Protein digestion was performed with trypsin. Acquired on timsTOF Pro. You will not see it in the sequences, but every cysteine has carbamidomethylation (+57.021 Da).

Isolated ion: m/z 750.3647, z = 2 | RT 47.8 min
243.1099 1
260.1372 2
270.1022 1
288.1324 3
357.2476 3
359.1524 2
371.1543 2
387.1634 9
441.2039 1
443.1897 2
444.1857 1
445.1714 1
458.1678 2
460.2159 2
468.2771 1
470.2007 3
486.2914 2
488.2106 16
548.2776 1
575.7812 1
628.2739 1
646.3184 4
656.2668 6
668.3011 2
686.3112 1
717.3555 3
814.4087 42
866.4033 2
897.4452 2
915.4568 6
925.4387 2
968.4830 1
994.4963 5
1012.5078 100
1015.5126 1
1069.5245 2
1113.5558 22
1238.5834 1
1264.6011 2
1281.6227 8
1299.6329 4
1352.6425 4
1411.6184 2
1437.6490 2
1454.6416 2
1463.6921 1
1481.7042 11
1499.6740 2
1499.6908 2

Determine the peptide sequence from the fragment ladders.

A precursor at m/z 750.3647 with charge 2+ means a neutral mass of 1498.715 Da.

y ladder as read from the C-terminus, with water plus a proton (19.018) as the base:
y(n) 357.2476: +338.2298 = a stretch of undetermined residues
y(n) 486.2914: +129.0438 = E
y(n) 646.3184: +160.0270 = C(+57.02)
y(n) 717.3555: +71.0371 = A
y(n) 814.4087: +97.0532 = P
y(n) 915.4568: +101.0481 = T
y(n) 1012.5078: +97.0510 = P
y(n) 1113.5558: +101.0480 = T
y(n) 1299.6329: +186.0771 = W
From the last y ion to the whole peptide (MH+): 200.09 = perhaps A + E (order unknown)

Reading from the N-terminal end, the b series starts at a proton (1.007):
b(n) 387.1634: +386.1561 = a stretch of undetermined residues
b(n) 488.2106: +101.0472 = T
b(n) 686.3112: +198.1006 = perhaps P + T (order unknown)

Sequence with mass gaps: {200.09}WTPTPACE{338.2298}.

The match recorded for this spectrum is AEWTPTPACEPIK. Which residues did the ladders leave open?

Gap 200.09 -> AE (200.080)
Gap 338.2298 -> PIK (338.232)
The whole peptide comes to 1498.713 Da, against 1498.715 measured.

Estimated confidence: very high
Explained peaks: {"357.2476": "y_3", "486.2914": "y_4", "646.3184": "y_5", "717.3555": "y_6", "814.4087": "y_7", "915.4568": "y_8", "1012.5078": "y_9", "1113.5558": "y_10", "1299.6329": "y_11", "387.1634": "b_3", "488.2106": "b_4", "686.3112": "b_6", "468.2771": "y_4-H2O", "897.4452": "y_8-H2O", "994.4963": "y_9-H2O", "548.2776": "y_10-H2O++", "1281.6227": "y_11-H2O", "470.2007": "b_4-H2O", "668.3011": "b_6-H2O", "460.2159": "a_4", "260.1372": "internal-WT-CO", "288.1324": "internal-WT", "458.1678": "internal-PACE", "656.2668": "internal-PTPACE"}